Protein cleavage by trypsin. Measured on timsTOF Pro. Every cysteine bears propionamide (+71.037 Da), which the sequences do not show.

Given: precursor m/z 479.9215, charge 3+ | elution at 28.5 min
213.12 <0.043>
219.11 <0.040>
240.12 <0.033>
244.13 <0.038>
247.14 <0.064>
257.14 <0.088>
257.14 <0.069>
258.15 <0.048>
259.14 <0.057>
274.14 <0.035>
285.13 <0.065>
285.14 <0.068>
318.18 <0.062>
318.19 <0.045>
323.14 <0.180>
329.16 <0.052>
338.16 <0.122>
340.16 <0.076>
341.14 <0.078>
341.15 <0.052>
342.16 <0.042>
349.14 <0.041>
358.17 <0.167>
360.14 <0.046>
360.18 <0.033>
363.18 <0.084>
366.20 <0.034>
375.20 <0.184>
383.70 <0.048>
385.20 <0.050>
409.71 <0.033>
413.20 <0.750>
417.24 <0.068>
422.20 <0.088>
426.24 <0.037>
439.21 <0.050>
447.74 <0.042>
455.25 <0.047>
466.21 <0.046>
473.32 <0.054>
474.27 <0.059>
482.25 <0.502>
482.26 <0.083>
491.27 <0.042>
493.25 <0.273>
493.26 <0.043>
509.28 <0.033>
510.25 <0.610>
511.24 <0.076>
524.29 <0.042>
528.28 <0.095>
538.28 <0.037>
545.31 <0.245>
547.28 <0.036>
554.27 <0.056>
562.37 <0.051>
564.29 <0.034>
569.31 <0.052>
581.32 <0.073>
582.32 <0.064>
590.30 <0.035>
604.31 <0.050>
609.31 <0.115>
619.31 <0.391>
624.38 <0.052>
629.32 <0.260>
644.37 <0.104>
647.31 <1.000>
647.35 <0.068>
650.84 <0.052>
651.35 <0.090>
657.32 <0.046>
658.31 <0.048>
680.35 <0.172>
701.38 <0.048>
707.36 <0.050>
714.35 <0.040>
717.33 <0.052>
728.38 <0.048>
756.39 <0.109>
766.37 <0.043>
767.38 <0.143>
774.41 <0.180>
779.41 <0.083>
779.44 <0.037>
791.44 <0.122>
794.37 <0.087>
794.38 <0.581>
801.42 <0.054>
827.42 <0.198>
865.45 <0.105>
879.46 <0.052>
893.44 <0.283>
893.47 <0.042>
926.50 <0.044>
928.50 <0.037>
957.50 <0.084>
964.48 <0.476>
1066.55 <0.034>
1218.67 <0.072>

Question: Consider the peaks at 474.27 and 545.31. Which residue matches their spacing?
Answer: The interval measures 71.04 and matches alanine (A), residue mass 71.04.

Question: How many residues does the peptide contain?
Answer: Number of residues: 13.

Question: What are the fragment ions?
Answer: y3 (375.20); y4 (474.27); y5 (545.31); y6 (644.37); y7 (791.44); y8 (928.50); y12++ (650.84); b2 (285.13); b4 (413.20); b5 (510.25); b6 (647.31); b7 (794.37); b8 (893.44); b9 (964.48); y2-NH3 (244.13); y3-NH3 (358.17); y5-NH3 (528.28); y7-NH3 (774.41); b3-H2O (338.16); a2 (257.14); a4 (385.20); a6 (619.31); a8 (865.45); int. FA (219.11); int. FV (247.14); int. AGPH (363.18)

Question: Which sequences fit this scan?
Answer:
1. HFAGPHFVAVNNK (near certain, 99%)